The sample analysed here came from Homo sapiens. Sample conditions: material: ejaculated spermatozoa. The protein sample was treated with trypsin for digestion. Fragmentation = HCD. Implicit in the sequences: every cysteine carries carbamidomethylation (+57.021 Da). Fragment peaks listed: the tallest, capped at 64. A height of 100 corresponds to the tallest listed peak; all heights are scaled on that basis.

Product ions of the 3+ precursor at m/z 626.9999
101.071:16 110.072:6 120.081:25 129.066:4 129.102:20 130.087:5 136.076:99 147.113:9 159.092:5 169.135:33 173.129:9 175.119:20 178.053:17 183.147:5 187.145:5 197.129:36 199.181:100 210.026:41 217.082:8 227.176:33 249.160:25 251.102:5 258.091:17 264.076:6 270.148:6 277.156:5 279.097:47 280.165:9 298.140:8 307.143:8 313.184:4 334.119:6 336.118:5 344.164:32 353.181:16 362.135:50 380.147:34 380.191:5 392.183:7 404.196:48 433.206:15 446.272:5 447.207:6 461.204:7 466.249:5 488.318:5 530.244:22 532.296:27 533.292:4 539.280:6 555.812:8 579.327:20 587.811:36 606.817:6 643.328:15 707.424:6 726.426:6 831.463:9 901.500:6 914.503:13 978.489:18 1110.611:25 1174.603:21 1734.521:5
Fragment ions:
129.102	y1-H2O+
130.087	y1-NH3+
136.076	Imm-Y
147.113	y1+
159.092	Imm-W
199.181	a2+
227.176	b2+
307.143	y2+
344.164	internal-PVM[Oxidation]
362.135	internal-YDT-H2O
380.147	internal-YDT
392.183	internal-LYD
404.196	y3+
447.207	internal-M[Oxidation]WL
530.244	internal-PVM[Oxidation]W
532.296	y4+
539.280	y8++
555.812	y9-CH4SO++
587.811	y9++
643.328	internal-PVM[Oxidation]WL
831.463	y6+
901.500	b8+
978.489	y7+
1110.611	y9-CH4SO+
1174.603	y9+
Putative peptide: ILYDTVPVM[Oxidation]WLKPCK
Assignment confidence: secure, 99%
Monoisotopic mass: 1877.9783 Da
Explained intensity: 57%
Protein match: Dynein axonemal heavy chain 7 (DNAH7, Q8WXX0)
Species: Homo sapiens
Precursor neutral mass: 1877.978 Da
Order not shown by the fragments: Y3-V6, W10-L11